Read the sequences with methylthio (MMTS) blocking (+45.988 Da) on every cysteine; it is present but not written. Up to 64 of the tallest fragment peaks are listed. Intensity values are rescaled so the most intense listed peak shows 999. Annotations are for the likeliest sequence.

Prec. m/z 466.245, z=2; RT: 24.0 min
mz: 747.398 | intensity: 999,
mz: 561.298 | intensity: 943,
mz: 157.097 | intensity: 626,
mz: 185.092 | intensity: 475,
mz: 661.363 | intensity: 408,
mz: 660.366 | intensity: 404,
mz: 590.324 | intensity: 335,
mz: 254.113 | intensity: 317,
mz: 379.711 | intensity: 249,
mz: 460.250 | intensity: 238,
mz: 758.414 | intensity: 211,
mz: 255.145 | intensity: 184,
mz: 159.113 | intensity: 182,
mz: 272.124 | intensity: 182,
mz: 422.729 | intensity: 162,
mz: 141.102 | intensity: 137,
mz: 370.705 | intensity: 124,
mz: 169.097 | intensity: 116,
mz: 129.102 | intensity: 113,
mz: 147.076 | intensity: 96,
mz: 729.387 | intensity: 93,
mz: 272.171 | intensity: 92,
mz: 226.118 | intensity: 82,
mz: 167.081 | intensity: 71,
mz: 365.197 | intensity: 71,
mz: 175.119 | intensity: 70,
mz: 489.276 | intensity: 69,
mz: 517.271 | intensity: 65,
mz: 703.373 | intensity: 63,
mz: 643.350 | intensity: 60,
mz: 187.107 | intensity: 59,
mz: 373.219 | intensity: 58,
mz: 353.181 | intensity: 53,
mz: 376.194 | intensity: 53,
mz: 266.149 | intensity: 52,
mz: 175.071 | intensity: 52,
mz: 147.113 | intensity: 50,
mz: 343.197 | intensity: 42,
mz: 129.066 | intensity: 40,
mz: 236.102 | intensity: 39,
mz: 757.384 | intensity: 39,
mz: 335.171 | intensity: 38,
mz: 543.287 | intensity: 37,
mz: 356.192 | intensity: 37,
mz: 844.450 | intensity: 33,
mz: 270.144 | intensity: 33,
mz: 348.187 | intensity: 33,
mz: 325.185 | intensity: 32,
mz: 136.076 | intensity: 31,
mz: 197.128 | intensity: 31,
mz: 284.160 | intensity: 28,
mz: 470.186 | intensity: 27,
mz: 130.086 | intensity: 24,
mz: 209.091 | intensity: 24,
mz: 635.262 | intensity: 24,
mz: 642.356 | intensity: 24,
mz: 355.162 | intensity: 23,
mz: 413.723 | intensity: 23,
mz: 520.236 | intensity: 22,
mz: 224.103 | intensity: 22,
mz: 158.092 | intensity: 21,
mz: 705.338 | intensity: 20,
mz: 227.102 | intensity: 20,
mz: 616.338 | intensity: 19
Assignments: 175.119 [y1], 272.171 [y2], 373.219 [y3], 460.250 [y4], 561.298 [y5], 660.366 [y6], 747.398 [y7], 844.450 [y8], 422.729 [y8^2+], 185.092 [b2], 272.124 [b3], 158.092 [y1-NH3], 255.145 [y2-NH3], 356.192 [y3-NH3], 543.287 [y5-H2O], 642.356 [y6-H2O], 729.387 [y7-H2O], 365.197 [y7-H2O^2+], 413.723 [y8-H2O^2+], 167.081 [b2-H2O], 254.113 [b3-H2O], 353.181 [b4-H2O], 157.097 [a2], 159.113 [int SV-CO], 169.097 [int SV-H2O], 187.107 [int SV], 266.149 [int PSV-H2O], 284.160 [int PSV]
Candidates:
#1 SPSVTSTPR (confidence 99%)
PTMs: none
Molecular formula: C38H66N12O15
Bond coverage: 8 of 8
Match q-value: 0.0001
Source protein: Ig-like domain-containing protein (MARPO_0023s0068, A0A2R6XCJ3)
Residues: 288-296
Species: Marchantia polymorpha

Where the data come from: Biological source: Marchantia polymorpha. The proteins had been digested by trypsin. Acquisition details: instrument Orbitrap Exploris 480, fragmentation HCD.